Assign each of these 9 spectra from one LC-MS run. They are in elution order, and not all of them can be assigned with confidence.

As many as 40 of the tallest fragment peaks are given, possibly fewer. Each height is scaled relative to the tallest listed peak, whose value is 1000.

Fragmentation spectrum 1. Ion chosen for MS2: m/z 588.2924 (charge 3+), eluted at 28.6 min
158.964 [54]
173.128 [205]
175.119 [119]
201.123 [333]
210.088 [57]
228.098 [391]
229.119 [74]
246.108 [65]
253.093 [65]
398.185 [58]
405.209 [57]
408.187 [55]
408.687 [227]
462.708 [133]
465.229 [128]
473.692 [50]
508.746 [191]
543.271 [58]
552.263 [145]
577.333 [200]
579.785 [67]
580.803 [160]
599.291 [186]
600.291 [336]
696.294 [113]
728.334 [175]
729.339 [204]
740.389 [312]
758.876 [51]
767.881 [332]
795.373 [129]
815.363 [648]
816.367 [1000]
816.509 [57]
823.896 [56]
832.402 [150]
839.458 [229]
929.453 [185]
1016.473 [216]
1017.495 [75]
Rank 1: VEGKEDHEVYSGK(cam)TK
Estimated probability: 55%
Other candidates: VEGKEDHEVYSGKTK(cam), 15%
The peaks do not settle the modification site.
Fragment ions for the leading candidate: 577.33 (y5); 740.39 (y6); 839.46 (y7); 767.88 (y13++); 832.40 (y14++); 229.12 (b2); 543.27 (b5); 795.37 (b7); 398.19 (b7++); 462.71 (b8++); 758.88 (y13-H2O++); 823.90 (y14-NH3++); 201.12 (a2)

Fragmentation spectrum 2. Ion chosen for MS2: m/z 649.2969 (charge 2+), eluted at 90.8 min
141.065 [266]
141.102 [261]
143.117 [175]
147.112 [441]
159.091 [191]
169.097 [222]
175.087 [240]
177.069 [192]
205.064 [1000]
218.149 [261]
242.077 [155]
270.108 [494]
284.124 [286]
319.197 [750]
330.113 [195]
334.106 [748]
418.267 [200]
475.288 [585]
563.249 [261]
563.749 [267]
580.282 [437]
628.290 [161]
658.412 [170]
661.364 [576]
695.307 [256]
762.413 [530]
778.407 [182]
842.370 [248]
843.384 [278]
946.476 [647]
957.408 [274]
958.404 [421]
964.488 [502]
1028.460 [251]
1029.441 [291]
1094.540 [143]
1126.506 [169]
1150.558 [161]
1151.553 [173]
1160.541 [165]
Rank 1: M(ox)GEW(ox)TWGVTAK
Estimated probability: 75%
Fragment ions: 147.11 (y1); 218.15 (y2); 319.20 (y3); 418.27 (y4); 475.29 (y5); 661.36 (y6); 762.41 (y7); 964.49 (y8); 1150.56 (y10); 205.06 (b2); 334.11 (b3); 946.48 (y8-H2O); 141.07 (b2-CH4SO); 270.11 (b3-CH4SO); 177.07 (a2); 159.09 (immonium W); 1151.55 (y10 isotope)

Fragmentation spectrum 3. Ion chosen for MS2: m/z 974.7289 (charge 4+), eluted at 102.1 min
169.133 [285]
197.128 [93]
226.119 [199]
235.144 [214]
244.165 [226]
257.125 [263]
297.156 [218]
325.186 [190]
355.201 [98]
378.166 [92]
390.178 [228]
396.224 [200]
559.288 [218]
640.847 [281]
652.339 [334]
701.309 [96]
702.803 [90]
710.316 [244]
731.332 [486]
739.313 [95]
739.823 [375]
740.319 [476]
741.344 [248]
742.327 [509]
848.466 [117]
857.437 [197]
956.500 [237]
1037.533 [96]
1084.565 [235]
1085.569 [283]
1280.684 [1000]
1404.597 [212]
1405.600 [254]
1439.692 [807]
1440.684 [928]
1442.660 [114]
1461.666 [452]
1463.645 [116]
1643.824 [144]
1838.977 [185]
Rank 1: FNQMNEQQQQQPQAVQQPVYAQPVQVQQVEEPK with an M+2 precursor
Estimated probability: 85%
Modified residues: none; Formula: C168H261N49O56S; Order not shown by the fragments: F1-Q3, M4-Q11, P12-Q17, P18-Q22, P23-V24, Q27-E31, P32-K33
Fragment ions: 244.17 (y2); 857.44 (y7); 956.50 (y8); 1084.57 (y9); 1280.68 (y11); 640.85 (y11++); 1838.98 (y16); 390.18 (b3); 1404.60 (b11); 355.20 (y3-H2O); 297.16 (PQA internal); 325.19 (QPV internal); 396.22 (PQAV internal); 559.29 (PVYAQ internal); 652.34 (PQAVQQ internal); 1085.57 (y9 isotope); 1405.60 (b11 isotope)

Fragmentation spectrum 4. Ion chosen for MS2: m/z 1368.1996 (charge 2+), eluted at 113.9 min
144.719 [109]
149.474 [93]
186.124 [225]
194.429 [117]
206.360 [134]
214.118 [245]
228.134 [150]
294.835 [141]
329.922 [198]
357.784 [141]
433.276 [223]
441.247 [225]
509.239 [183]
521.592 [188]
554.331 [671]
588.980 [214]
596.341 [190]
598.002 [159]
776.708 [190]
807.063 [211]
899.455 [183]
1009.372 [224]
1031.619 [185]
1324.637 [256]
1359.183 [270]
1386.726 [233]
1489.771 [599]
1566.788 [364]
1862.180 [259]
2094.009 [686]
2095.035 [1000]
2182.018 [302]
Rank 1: NVLNLSPDTTIEITQYQNDAATGKK with an M+1 precursor
Estimated probability: 90%
Modified residues: none; Formula: C117H192N32O43; Order not shown by the fragments: N1-V2, L3-N4, P7-I11, E12-I13, T14-A21, T22-K25
Fragment ions: 433.28 (y4); 1324.64 (y12); 1566.79 (y14); 2094.01 (y19); 214.12 (b2); 441.25 (b4); 554.33 (b5); 186.12 (a2); 1359.18 (p-NH3++)

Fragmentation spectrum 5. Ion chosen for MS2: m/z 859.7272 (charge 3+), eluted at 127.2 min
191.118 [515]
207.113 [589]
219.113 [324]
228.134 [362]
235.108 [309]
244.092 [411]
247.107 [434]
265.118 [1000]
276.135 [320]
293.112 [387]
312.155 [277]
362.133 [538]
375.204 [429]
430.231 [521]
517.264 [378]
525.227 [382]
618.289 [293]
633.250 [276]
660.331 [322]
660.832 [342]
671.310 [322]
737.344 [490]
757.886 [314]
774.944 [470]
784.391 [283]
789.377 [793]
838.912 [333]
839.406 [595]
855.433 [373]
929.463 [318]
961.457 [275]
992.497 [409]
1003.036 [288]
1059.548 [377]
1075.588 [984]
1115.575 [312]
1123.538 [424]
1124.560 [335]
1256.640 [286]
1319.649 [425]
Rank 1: EYSFQNMVGNSPVMHAIYDM(ox)VK with an M+1 precursor
Estimated probability: 90%
Modified residues: oxidation on M20; Formula: C113H170N28O35S3; Order not shown by the fragments: E1-Y2, S3-Q5, N6-M7, G9-S11, P12-V13, Y18-K22
Fragment ions: 671.31 (y5); 784.39 (y6); 855.43 (y7); 992.50 (y8); 1123.54 (y9); 1319.65 (y11); 660.33 (y11++); 789.38 (y14++); 838.91 (y15++); 961.46 (y17++); 293.11 (b2); 929.46 (y17-CH4SO++); 362.13 (b3-H2O); 265.12 (a2); 660.83 (y11++ isotope)

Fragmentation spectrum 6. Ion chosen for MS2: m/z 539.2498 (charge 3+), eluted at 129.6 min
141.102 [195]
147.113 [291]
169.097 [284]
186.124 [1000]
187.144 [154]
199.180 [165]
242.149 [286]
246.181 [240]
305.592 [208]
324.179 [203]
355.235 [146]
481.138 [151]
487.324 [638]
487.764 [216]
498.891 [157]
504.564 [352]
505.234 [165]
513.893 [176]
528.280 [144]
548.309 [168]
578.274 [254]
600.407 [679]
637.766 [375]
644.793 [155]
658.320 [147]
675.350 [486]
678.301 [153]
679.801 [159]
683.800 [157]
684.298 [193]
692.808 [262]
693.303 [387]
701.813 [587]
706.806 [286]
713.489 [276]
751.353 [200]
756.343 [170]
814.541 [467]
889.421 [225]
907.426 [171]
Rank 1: unidentified

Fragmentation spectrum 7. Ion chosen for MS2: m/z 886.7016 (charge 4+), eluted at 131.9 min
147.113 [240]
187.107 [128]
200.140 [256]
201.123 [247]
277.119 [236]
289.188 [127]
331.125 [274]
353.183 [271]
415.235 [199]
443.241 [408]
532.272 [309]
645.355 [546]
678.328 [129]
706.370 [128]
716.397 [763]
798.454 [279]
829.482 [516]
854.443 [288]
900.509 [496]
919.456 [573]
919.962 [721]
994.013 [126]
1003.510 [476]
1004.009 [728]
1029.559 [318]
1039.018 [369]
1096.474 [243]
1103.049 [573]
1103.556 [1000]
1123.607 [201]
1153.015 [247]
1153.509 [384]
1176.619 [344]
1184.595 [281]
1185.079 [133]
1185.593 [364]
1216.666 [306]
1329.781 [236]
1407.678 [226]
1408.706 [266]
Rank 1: VVYK(cm)HLPLDFHPMAMPAAQYFEAIALQDAAK
Estimated probability: 65%
Fragment ions: 147.11 (y1); 289.19 (y3); 532.27 (y5); 645.36 (y6); 716.40 (y7); 829.48 (y8); 415.24 (y8++); 900.51 (y9); 1029.56 (y10); 1176.62 (y11); 798.45 (b6); 1123.61 (b9); 919.46 (b15++); 1003.51 (b17++); 1039.02 (b18++); 1103.05 (b19++); 1184.60 (b20++); 200.14 (y2-H2O); 201.12 (y2-NH3); 277.12 (FE internal); 678.33 (PAAQYF internal); 919.96 (b15++ isotope); 1004.01 (b17++ isotope); 1103.56 (b19++ isotope)

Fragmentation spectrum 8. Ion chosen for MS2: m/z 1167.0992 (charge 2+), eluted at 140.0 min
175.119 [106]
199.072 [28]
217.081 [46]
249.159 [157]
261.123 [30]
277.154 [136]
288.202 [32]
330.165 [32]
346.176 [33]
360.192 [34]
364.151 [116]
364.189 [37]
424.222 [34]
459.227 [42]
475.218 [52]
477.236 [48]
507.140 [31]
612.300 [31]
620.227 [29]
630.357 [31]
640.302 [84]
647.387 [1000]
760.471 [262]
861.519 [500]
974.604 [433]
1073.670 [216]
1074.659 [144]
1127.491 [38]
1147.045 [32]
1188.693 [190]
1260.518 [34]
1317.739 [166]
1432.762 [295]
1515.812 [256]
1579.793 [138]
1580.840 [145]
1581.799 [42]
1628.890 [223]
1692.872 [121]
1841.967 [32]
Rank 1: YLSEFLM(ox)DEDVITLPYVLR with an M+1 precursor
Estimated probability: 99%
Modified residues: oxidation on M7; Formula: C108H166N22O33S; Order not shown by the fragments: Y1-L2, E4-F5, P15-V17
Fragment ions: 175.12 (y1); 288.20 (y2); 647.39 (y5); 760.47 (y6); 861.52 (y7); 974.60 (y8); 1073.67 (y9); 1188.69 (y10); 1317.74 (y11); 1432.76 (y12); 1579.79 (y13); 1692.87 (y14); 277.15 (b2); 364.19 (b3); 640.30 (b5); 630.36 (y5-NH3); 1515.81 (y13-CH4SO); 1628.89 (y14-CH4SO); 346.18 (b3-H2O); 475.22 (b4-H2O); 249.16 (a2); 612.30 (a5); 199.07 (SE-H2O internal); 217.08 (SE internal); 261.12 (PY internal); 330.17 (LSE internal); 360.19 (PYV internal); 364.15 (SEF internal); 477.24 (LSEF internal); 507.14 (M(ox)DED internal)

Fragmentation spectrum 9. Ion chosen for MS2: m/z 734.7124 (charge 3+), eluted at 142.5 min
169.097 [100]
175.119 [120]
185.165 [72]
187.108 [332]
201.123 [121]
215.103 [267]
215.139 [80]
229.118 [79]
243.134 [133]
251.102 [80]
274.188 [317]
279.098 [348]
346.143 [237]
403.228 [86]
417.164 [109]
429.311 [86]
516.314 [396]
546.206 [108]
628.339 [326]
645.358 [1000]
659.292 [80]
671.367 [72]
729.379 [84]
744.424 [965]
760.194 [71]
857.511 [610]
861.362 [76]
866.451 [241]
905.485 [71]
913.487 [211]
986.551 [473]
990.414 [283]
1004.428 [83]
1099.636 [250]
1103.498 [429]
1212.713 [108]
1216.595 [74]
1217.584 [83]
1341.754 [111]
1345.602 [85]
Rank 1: VDMVDDK(cm)ELLELVELEVR
Estimated probability: 70%
Fragment ions: 175.12 (y1); 274.19 (y2); 403.23 (y3); 516.31 (y4); 645.36 (y5); 744.42 (y6); 857.51 (y7); 986.55 (y8); 1099.64 (y9); 1212.71 (y10); 1341.75 (y11); 215.10 (b2); 346.14 (b3); 861.36 (b7); 990.41 (b8); 1103.50 (b9); 1345.60 (b11); 628.34 (y5-NH3); 187.11 (a2); 201.12 (VE-CO internal); 215.14 (EL-CO internal); 229.12 (VE internal); 243.13 (EL internal); 417.16 (DDK(cm) internal); 546.21 (DDK(cm)E internal)

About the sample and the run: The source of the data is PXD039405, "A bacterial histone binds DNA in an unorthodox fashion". Conditions of this sample: organism: Bdellovibrio bacteriovorus; material: cells; extract: whole cell extract; method: Q Exactive, HCD, 120 min gradient. Cleavage enzyme: trypsin. Frag. method: HCD.